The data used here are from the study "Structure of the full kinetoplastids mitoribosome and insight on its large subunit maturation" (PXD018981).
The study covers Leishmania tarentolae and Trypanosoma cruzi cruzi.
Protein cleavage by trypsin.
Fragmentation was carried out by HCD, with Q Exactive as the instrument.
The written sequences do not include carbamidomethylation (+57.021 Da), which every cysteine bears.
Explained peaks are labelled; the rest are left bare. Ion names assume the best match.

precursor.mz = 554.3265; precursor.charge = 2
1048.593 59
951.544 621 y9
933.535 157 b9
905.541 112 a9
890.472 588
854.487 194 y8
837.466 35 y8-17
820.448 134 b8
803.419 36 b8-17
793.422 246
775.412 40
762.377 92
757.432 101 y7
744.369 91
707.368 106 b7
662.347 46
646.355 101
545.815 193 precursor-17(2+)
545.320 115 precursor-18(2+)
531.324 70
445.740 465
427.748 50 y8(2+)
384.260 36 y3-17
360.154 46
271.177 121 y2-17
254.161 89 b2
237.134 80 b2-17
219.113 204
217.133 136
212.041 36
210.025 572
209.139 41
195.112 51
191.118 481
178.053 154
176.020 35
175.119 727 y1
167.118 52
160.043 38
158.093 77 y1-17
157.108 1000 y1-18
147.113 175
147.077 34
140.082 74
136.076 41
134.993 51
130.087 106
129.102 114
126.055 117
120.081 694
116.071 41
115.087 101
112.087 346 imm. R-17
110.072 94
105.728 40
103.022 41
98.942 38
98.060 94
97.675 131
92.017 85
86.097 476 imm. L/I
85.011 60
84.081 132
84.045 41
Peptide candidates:
1. RPPPMGALLR | 99%
Molecular formula: C49H86N16O11S
Calculated monoisotopic mass: 1106.6383 Da
Error: +0.2 ppm
Intensity explained: 45%
From protein: SET domain-containing protein (LtaPh_0914400, A0A640K9U0)
Protein positions: 166-175